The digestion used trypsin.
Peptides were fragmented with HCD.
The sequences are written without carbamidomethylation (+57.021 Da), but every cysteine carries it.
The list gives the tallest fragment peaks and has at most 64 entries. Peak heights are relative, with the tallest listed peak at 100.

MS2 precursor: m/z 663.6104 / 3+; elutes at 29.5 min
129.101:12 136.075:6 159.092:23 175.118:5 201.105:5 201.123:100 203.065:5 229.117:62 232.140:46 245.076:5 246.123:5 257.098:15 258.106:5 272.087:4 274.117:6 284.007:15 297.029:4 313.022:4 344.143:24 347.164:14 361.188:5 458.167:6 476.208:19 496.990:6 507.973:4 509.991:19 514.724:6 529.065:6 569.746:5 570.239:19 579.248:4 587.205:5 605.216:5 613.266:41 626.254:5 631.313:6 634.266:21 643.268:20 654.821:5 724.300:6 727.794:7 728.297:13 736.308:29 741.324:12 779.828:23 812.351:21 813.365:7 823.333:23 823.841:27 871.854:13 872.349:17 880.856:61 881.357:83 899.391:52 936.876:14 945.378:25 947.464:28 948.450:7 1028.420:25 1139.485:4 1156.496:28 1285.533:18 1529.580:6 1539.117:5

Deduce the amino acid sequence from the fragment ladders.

For precursor m/z 663.6104 and charge 3+: neutral mass 1987.809 Da.

y series, C-terminal residue first, counted from water plus a proton (19.018):
y1 175.118: +156.100 = R
y2 232.140: +57.022 = G
y3 347.164: +115.024 = D
y4 476.208: +129.044 = E
y5 613.266: +137.058 = H
y6 741.324: +128.058 = Q
y7 812.351: +71.027 = A
y8 899.391: +87.040 = S
y9 1028.420: +129.029 = E
y10 1156.496: +128.076 = Q
y11 1285.533: +129.037 = E
From the last y ion up to MH+: 703.28 = a gap of unknown composition

Reading the b ions from the N-terminus, with a proton (1.007) as the start:
b2 229.117: +228.110 = a gap that fits D + L/I, or E + V, or M + P (order open)
b3 344.143: +115.026 = D

The complement of y 1285.533 lies 360.15 from b 344.143: a gap of unknown composition

Putting the steps together: [gap 228.110]D[gap 360.15]EQESAQHEDGR. This is not a full sequence.

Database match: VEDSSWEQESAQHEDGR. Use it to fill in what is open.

The gap of 228.110 is VE, calculated 228.111.
The gap of 360.15 is SSW, calculated 360.143.
Whole peptide: calculated 1987.814 Da, measured 1987.809.

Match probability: 99%
Labelled peaks:
159.092	imm(W)
175.118	y1
201.123	a2
203.065	internal DS
229.117	b2
232.140	y2
245.076	internal ED
246.123	internal SW-28
258.106	internal EQ
274.117	internal SW
344.143	b3
347.164	y3
476.208	y4
514.724	y9^2
569.746	y10-18^2
570.239	y10-17^2
613.266	y5
634.266	y11-18^2
643.268	y11^2
724.300	y6-17
727.794	y12-17^2
736.308	y12^2
741.324	y6
779.828	y13^2
812.351	y7
823.333	y14^2
823.841	y14^2 iso1
871.854	y15-18^2
872.349	y15-17^2
880.856	y15^2
881.357	y15^2 iso1
899.391	y8
945.378	y16^2
1028.420	y9
1156.496	y10
1285.533	y11